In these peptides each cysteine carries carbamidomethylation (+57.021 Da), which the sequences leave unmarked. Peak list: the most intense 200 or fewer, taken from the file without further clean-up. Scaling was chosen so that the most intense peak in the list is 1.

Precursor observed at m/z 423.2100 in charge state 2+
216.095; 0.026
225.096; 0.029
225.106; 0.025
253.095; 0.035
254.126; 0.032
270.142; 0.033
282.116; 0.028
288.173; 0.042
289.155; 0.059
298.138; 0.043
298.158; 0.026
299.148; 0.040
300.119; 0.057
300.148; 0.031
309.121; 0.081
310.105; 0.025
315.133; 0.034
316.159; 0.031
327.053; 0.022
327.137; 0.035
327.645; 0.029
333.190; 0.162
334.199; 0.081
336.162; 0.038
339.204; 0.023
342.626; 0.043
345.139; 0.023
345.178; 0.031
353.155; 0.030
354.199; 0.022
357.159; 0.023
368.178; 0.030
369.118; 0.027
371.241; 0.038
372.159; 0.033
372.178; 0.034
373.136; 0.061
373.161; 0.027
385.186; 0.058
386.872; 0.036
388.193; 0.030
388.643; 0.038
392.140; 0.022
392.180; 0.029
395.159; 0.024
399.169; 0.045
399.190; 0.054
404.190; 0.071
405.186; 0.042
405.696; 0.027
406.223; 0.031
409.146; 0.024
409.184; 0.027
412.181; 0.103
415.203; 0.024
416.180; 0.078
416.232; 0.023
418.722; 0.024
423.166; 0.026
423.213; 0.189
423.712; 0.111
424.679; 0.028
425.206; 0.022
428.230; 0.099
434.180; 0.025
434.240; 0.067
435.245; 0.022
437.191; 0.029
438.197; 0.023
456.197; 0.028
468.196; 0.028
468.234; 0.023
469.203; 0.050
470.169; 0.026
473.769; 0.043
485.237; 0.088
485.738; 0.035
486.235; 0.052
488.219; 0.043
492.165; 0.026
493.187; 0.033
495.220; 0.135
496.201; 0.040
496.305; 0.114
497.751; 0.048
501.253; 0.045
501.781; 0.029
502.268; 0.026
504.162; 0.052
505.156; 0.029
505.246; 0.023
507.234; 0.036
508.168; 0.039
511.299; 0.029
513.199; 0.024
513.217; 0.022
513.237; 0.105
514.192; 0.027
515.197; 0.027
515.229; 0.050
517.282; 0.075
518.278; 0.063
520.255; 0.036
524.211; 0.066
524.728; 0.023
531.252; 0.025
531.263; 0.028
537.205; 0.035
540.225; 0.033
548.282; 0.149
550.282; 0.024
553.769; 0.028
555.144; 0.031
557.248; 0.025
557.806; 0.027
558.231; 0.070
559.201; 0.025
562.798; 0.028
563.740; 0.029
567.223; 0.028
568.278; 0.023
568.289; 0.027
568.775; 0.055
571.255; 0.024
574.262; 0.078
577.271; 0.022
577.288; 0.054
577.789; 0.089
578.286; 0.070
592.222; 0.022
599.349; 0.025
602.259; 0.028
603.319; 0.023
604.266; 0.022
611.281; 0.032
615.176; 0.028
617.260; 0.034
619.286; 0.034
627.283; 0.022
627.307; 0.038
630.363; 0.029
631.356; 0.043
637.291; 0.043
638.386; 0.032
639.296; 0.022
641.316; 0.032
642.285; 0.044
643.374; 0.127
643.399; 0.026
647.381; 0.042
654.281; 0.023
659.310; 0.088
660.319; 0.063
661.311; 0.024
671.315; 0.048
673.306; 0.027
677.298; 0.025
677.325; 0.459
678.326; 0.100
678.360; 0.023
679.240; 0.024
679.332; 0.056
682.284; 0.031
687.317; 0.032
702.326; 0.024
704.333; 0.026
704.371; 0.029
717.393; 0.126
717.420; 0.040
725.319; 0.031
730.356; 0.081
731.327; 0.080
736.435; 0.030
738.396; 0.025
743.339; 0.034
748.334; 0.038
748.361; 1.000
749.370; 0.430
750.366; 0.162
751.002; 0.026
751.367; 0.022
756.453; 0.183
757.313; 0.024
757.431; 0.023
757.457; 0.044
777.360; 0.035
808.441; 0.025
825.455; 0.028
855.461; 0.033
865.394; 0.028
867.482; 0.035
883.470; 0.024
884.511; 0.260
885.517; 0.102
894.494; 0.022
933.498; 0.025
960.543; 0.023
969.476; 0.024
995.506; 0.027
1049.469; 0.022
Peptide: PAENTWK
ID confidence: almost certain
Modified residues: none | Calculated monoisotopic mass: 844.4079 Da | Error: -2.9 ppm | Cleavages seen: 5 of 6 | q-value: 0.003 | Order not shown by the fragments: W6-K7
Peak labels:
m/z 270.142: a3
m/z 298.138: b3
m/z 333.190: y2
m/z 345.139: int. ENT
m/z 395.159: b4-NH3
m/z 412.181: b4
m/z 416.180: int. AENT
m/z 416.232: y3-H2O
m/z 423.213: precursor^2+
m/z 423.712: precursor^2+ 13C
m/z 434.240: y3
m/z 435.245: y3 13C
m/z 495.220: b5-H2O
m/z 496.201: b5-NH3
m/z 531.252: y4-NH3
m/z 548.282: y4
m/z 659.310: y5-H2O
m/z 660.319: y5-H2O 13C
m/z 677.325: y5
m/z 678.326: y5 13C
m/z 679.332: y5 13C2
m/z 682.284: b6-NH3
m/z 730.356: y6-H2O
m/z 731.327: y6-NH3
m/z 748.361: y6
m/z 749.370: y6 13C

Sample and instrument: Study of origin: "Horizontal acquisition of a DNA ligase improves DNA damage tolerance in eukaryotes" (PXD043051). Sample source (organism): Adineta vaga. Experimental condition: material: whole animal soluble protein extract. Digest: trypsin. Which instrument? timsTOF Pro.